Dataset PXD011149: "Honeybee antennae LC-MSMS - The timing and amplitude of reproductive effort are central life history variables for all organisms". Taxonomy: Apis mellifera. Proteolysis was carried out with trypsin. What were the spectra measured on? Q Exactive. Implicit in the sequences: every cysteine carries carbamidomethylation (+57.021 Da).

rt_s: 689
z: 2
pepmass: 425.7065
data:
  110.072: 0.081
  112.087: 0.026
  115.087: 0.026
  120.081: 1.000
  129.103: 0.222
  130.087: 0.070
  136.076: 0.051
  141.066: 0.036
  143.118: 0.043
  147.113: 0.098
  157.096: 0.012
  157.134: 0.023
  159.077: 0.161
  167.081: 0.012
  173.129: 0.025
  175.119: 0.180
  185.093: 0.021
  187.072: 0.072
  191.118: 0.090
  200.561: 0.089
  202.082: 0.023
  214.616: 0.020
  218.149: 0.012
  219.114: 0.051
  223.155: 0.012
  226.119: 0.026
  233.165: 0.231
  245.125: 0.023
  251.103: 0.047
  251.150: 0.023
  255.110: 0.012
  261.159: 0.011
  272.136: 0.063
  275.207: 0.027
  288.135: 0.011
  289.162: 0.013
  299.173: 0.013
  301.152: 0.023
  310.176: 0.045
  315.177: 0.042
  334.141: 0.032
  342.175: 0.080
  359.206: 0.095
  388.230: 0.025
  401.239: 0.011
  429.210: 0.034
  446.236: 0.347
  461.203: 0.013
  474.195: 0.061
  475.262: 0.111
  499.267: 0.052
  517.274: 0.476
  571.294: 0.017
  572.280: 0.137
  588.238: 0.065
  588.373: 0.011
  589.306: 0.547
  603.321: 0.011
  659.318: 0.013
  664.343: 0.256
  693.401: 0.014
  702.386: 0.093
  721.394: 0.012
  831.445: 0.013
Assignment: DAFASPSR
Reliability: 99%
PTMs: none
Error: +0.4 ppm
Protein match: Scavenger receptor class B member 1 (LOC409228, A0A7M7MW32)
Location: 317-324
Neutral mass: 849.398 Da
Order not shown by the fragments: D1-A2, P6-S7
Explained peaks:
175.119 → y1
359.206 → y3
446.236 → y4
517.274 → y5
664.343 → y6
187.072 → b2
334.141 → b3
245.125 → y2-NH3
342.175 → y3-NH3
429.210 → y4-NH3
214.616 → y4-H2O²⁺
499.267 → y5-H2O
474.195 → b5-H2O
159.077 → a2
157.096 → int SP-CO
167.081 → int SP-H2O
185.093 → int SP
191.118 → int AF-CO
219.114 → int AF
112.087 → imm(R-NH3)
120.081 → imm(F)